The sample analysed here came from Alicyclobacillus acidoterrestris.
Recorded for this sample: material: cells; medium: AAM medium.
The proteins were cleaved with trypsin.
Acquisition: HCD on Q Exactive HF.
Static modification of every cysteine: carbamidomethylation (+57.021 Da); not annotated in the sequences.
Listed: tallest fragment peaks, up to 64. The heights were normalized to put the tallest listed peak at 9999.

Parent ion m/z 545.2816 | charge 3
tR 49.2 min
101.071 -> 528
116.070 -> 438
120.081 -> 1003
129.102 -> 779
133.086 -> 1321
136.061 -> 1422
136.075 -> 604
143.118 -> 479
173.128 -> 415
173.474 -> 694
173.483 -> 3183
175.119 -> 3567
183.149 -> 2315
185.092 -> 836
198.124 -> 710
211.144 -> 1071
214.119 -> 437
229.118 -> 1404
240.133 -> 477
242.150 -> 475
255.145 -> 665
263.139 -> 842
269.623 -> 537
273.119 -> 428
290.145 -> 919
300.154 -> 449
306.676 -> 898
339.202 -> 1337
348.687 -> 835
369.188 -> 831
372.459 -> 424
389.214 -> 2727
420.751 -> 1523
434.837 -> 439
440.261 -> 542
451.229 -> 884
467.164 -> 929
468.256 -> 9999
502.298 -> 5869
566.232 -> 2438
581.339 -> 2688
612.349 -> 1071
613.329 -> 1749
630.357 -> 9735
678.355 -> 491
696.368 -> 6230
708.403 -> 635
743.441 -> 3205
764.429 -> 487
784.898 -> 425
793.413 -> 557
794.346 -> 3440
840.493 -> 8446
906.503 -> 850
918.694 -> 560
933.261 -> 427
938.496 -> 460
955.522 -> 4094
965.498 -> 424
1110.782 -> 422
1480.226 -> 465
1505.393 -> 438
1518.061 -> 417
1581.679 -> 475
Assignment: S(ph)KGNVIDPLQLVDR
Confidence: near certain
Modified residues: phosphorylation on S1 | Formula: C67H117N20O25P | Bond coverage: 10 of 13 | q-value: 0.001 | Source protein: Methionine--tRNA ligase (metG, T0DPA1) | Location: 305-318 | Observed mass: 1632.823 Da | Stretches of unproven order: S1-N4
Assignments: 101.071 imm Q, 175.119 y1, 183.149 internal PL-CO, 198.124 b2-H3PO4, 211.144 internal PL, 214.119 internal NV, 229.118 internal ID, 242.150 internal LQ, 255.145 b3-H3PO4, 273.119 y2-NH3, 290.145 y2, 306.676 y5-H2O++, 339.202 internal PLQ, 348.687 b7-H3PO4++, 369.188 b4-H3PO4, 389.214 y3, 420.751 y7++, 467.164 b4, 468.256 b5-H3PO4, 502.298 y4, 566.232 b5, 581.339 b6-H3PO4, 612.349 y5-H2O, 613.329 y5-NH3, 630.357 y5, 696.368 b7-H3PO4, 743.441 y6, 793.413 b8-H3PO4, 794.346 b7, 840.493 y7, 906.503 b9-H3PO4, 938.496 y8-NH3, 955.522 y8